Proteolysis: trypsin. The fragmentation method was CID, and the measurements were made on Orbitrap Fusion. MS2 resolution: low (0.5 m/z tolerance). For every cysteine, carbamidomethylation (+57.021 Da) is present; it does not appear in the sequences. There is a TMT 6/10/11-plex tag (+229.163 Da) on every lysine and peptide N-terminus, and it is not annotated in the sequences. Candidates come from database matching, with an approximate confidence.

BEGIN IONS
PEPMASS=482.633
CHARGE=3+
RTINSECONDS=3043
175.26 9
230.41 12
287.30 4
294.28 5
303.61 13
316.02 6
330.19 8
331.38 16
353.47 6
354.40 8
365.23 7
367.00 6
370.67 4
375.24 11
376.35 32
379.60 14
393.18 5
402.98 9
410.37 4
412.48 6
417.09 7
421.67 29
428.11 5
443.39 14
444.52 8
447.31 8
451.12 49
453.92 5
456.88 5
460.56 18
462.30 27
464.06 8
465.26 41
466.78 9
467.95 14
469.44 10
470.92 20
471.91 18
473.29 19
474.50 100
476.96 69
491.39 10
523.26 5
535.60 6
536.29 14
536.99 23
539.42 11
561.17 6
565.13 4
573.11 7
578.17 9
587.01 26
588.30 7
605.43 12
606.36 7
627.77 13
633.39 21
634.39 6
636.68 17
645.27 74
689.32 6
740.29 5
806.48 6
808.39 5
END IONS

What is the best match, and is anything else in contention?
1) KEAAVNSLR - 0.90

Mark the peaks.
prec-H2O^3+: 476.96
b_8^2+: 636.68
b_6^2+: 536.29
y_3: 375.24
y_1: 175.26
y_6^2+: 330.19
y_5: 588.30

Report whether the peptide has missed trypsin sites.
The count is 1, after K1.

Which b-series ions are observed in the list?
b6 and b8.

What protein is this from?
Centrosomal protein of 131 kDa (Cep131, Q62036), residues 1024 to 1032.